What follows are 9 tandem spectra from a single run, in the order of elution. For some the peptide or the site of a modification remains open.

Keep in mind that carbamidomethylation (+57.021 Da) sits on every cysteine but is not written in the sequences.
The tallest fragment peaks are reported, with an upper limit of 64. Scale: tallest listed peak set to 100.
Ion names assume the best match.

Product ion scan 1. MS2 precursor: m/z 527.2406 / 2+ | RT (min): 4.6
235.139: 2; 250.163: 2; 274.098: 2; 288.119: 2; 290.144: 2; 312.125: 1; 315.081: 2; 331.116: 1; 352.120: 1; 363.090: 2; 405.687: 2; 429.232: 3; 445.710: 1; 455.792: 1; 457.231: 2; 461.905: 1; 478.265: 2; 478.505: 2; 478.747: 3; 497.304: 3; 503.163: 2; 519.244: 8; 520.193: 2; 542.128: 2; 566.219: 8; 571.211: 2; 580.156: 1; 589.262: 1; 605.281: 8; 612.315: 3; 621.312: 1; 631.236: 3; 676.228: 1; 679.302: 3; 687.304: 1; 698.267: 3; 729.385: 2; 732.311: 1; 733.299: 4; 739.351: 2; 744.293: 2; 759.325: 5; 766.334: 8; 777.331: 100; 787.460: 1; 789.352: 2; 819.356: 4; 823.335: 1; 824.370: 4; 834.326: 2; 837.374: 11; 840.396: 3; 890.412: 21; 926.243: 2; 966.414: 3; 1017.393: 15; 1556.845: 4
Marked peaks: no ion series assigned
Top hit: not identified
Measured neutral mass: 1052.467 Da

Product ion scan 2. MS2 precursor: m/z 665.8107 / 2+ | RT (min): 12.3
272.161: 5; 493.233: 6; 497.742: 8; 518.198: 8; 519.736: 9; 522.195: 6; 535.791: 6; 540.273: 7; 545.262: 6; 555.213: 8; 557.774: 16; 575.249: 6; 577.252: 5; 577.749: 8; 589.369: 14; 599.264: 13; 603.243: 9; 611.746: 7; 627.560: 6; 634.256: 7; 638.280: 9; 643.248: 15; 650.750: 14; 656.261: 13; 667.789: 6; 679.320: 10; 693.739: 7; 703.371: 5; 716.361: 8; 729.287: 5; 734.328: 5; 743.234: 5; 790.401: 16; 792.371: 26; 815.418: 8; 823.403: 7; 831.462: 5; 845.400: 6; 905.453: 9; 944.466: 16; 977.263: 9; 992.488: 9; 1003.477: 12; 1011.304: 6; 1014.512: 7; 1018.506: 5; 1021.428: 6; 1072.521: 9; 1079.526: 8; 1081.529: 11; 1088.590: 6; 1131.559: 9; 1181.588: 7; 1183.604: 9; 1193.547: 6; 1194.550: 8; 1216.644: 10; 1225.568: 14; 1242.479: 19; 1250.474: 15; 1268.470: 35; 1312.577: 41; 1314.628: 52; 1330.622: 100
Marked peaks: 716.361 = y6, 845.400 = y7, 944.466 = y8, 1330.622 = parent
Top hit: QEEVELQGENR (tentative, 55%); SYSSINSTESVR with an M+1 precursor (doubtful, 15%)
Measured neutral mass: 1329.607 Da

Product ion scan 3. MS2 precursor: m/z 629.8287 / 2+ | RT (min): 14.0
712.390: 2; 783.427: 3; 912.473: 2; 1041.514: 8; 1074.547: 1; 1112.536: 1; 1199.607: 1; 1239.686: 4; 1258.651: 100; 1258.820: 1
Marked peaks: 712.390 = b6, 783.427 = b7, 912.473 = b8, 1041.514 = b9, 1112.536 = b10, 1258.651 = parent
Top hit: RLELEAAEEAK (fairly confident, 90%)
Elemental formula: C53H91N15O20
Error: -10.8 ppm
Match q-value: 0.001
Protein's organism: Periconia digitata
Measured neutral mass: 1257.643 Da

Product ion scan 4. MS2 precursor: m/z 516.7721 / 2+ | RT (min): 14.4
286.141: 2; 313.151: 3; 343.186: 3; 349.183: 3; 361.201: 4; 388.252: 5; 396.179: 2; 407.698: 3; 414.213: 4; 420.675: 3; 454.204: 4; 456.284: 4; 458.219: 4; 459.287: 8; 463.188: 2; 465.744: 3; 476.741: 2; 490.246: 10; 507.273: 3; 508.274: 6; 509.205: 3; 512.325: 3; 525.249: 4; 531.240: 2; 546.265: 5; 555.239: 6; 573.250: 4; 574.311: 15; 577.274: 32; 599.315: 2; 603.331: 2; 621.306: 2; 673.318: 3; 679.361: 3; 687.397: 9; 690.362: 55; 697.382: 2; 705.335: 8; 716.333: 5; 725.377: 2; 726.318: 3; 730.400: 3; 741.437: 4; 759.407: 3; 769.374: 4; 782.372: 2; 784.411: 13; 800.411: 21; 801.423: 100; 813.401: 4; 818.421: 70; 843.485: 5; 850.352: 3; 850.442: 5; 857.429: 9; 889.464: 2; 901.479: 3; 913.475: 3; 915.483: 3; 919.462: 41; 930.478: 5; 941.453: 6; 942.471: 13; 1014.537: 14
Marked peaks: 361.201 = y3, 456.284 = b4, 458.219 = internal QLSE, 490.246 = y4, 508.274 = parent-NH3 2+, 577.274 = y5, 690.362 = y6, 769.374 = b7-H2O, 800.411 = y7-H2O, 818.421 = y7, 919.462 = y8
Top hit: LTQLSEDVK (fairly confident, 85%)
Elemental formula: C44H77N11O17
Error: -19.6 ppm
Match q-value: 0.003
Protein's organism: Periconia digitata
Measured neutral mass: 1031.530 Da
Probable second peptide in the scan: VNELEGQIK, 2+, precursor 515.28. Ions: 388.252 = y3, 574.311 = y5, 687.397 = y6, 930.478 = y8

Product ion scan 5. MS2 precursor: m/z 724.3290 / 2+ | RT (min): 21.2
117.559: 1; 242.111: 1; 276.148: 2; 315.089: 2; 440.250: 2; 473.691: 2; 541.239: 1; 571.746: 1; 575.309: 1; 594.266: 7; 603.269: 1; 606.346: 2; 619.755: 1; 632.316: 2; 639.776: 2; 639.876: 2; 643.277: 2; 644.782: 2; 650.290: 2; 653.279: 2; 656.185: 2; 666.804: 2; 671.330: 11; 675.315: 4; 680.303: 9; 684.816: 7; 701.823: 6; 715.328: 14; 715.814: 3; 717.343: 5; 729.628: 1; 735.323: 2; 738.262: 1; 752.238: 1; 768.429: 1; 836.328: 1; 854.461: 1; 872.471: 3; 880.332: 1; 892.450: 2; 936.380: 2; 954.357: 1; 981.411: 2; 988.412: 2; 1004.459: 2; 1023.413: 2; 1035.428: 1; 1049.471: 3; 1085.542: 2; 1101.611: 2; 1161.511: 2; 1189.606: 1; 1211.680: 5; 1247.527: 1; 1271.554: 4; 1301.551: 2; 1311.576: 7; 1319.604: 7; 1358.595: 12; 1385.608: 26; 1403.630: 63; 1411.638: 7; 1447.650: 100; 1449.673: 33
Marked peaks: no ion series assigned
Top hit: none found
Measured neutral mass: 1446.643 Da

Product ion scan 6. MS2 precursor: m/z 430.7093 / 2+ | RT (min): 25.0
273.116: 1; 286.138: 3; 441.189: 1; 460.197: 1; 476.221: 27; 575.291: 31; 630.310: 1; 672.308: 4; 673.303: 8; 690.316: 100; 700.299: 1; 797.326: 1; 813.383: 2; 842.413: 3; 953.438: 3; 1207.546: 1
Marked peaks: 273.116 = y2-NH3, 286.138 = b3, 476.221 = y3, 575.291 = y4, 672.308 = y5-H2O, 673.303 = y5-NH3, 690.316 = y5
Top hit: GLDVWDR (fairly confident, 85%)
Elemental formula: C38H57N11O12
Error: -17.1 ppm
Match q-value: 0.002
Protein's organism: Periconia digitata
Measured neutral mass: 859.404 Da

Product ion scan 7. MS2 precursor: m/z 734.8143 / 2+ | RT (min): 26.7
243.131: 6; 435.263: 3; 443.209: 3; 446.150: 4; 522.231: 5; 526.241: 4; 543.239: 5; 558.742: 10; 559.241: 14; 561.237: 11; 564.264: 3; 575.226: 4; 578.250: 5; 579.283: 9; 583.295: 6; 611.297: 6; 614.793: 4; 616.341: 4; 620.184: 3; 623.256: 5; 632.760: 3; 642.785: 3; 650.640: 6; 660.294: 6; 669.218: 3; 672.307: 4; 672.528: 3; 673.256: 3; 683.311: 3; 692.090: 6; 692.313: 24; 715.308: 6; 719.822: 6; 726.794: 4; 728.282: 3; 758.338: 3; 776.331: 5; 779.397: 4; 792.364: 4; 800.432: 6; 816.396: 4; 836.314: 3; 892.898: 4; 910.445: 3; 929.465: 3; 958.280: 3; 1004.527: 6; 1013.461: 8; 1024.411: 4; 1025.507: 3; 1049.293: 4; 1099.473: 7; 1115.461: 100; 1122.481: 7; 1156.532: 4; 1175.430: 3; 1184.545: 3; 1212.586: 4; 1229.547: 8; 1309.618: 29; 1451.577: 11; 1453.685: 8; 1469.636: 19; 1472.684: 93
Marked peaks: no ion series assigned
Top hit: unknown
Measured neutral mass: 1467.614 Da

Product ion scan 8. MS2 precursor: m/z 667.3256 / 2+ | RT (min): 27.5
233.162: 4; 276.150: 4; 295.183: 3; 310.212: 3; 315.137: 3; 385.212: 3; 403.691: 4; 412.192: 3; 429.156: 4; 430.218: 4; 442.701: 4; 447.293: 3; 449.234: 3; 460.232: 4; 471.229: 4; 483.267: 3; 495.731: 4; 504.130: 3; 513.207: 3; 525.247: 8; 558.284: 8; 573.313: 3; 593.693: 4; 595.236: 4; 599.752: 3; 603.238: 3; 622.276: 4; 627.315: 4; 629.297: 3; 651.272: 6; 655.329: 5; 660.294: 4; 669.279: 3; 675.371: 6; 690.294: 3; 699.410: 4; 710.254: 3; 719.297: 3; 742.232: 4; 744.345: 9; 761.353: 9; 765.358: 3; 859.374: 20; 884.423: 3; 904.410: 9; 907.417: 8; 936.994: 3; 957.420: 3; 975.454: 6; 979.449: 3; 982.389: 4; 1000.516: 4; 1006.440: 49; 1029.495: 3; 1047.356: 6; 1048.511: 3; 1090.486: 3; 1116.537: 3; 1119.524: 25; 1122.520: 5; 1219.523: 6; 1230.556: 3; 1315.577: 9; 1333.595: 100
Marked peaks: 276.150 = y2, 310.212 = b3-H2O, 558.284 = y5, 744.345 = y7, 859.374 = y8, 1006.440 = y9, 1119.524 = y10
Top hit: LTIFDDAQPGEK (fairly confident, 95%)
Elemental formula: C59H92N14O21
Error: -14.6 ppm
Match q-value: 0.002
Protein's organism: Periconia digitata
Measured neutral mass: 1332.637 Da

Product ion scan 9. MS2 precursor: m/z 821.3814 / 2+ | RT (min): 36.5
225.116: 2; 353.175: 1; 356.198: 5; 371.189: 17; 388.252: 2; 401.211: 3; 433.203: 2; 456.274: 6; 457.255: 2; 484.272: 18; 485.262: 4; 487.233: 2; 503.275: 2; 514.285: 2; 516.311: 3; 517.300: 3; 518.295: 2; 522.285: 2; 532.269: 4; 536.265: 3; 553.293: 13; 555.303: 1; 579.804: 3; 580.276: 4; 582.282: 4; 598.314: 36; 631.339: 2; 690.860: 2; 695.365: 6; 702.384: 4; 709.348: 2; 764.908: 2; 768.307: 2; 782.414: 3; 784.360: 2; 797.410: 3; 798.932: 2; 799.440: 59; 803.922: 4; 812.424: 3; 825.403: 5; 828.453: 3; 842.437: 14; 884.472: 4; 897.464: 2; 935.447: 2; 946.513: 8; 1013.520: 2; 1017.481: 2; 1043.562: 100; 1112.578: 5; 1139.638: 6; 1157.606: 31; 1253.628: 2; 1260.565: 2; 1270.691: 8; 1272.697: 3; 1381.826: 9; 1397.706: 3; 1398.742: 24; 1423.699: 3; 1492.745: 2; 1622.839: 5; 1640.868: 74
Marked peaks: 784.360 = y14-NH3 2+
Top hit: GVGGIFFDDLDETEK (tentative, 60%)
Measured neutral mass: 1640.748 Da
Probable second peptide in the scan: IEQLNPFPWQQLK, 2+, precursor 820.94. Ions: 516.311 = y4, 842.437 = b7, 946.513 = y7, 1043.562 = y8, 1157.606 = y9, 1253.628 = b10, 1270.691 = y10

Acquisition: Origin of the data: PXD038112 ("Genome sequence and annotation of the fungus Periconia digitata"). Organism: Periconia digitata. The sample: strain: Y3 (CNCM I-4278); material: mycelium. Digestion protease: trypsin. Spectra from timsTOF Pro.